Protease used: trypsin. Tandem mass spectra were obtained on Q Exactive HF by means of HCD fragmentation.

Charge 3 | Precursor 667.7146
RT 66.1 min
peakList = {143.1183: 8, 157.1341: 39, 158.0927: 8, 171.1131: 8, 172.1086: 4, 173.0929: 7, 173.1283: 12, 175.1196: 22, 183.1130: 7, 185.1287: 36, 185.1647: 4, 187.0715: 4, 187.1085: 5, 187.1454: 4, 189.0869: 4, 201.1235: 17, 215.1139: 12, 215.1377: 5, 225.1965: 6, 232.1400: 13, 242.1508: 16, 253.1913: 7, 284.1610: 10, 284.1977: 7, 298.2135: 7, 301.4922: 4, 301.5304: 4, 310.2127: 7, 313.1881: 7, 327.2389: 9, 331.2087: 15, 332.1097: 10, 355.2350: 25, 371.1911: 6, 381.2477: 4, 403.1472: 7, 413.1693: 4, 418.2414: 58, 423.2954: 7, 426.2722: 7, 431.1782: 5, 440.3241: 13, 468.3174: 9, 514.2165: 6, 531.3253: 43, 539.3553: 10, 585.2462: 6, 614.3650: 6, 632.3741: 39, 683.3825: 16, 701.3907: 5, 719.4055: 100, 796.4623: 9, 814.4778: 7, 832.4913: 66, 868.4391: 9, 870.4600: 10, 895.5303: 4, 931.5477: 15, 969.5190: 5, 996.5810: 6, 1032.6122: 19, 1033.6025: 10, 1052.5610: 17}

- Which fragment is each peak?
  175.1196 is y1 +R, 232.1400 is y2 +G, 331.2087 is y3 +V, 418.2414 is y4 +S, 531.3253 is y5 +L, 632.3741 is y6 +T, 719.4055 is y7 +S, 832.4913 is y8 +L, 931.5477 is y9 +V, 1032.6122 is y10 +T, 185.1287 is b2 +AL, 298.2135 is b3 +L, 355.2350 is b4 +G, 468.3174 is b5 +L, 539.3553 is b6 +A, 870.4600 is b9 +TDD, 969.5190 is b10 +V, 158.0927 is y1-NH3, 215.1139 is y2-NH3, 614.3650 is y6-H2O, 701.3907 is y7-H2O, 814.4778 is y8-H2O, 1052.5610 is b11-H2O, 157.1341 is a2, 327.2389 is a4, 440.3241 is a5, 143.1183 is int(LG-CO), 171.1131 is int(LG), 173.0929 is int(AT), 173.1283 is int(VT-CO), 183.1130 is int(VT-H2O), 187.1085 is int(SV), 187.1454 is int(TL-CO), 189.0869 is int(ST), 201.1235 is int(VT), 215.1377 is int(TL), 242.1508 is int(GLA), 284.1977 is int(LLG), 332.1097 is int(TDD), 403.1472 is int(ATDD), 431.1782 is int(TDDV)

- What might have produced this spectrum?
  ALLGLATDDVTVLSTLSVGR (prob. 99%)